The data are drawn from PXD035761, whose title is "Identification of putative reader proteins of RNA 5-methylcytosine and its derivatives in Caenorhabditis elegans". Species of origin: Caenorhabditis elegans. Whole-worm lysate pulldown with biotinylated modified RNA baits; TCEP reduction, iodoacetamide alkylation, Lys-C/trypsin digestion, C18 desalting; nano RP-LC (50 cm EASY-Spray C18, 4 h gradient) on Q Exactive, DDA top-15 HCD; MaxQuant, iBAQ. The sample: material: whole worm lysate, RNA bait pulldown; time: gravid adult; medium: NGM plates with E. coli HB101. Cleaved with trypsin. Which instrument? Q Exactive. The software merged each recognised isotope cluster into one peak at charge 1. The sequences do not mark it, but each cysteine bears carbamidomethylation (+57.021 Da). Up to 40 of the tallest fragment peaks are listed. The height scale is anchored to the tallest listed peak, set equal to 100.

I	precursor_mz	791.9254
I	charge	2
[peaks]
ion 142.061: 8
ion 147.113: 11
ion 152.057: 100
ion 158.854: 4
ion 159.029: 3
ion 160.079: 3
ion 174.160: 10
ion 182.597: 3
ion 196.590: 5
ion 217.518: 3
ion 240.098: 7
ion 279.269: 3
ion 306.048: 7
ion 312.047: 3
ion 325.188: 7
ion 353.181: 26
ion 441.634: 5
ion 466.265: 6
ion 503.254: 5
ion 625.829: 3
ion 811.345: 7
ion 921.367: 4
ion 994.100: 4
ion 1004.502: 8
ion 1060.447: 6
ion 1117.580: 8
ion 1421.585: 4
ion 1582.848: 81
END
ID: (pyro)-QQIIIEEDRNTIK (90%)
PTMs: cyclisation to pyroglutamate on the N-terminus; Molecular formula: C68H115N19O24; Calculated monoisotopic mass: 1581.8362 Da; Precursor mass error: +0.0 ppm; Bond coverage: 5 of 12; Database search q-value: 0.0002; Protein: Vacuolar protein sorting-associated protein 11 homolog (vps-11, Q09600); Order taken from the database: Q1-Q2, E6-I12
Assignments: 147.113 = y1; 240.098 = b2; 325.188 = a3; 353.181 = b3; 466.265 = b4; 1004.502 = y8; 1117.580 = y9; 1582.848 = precursor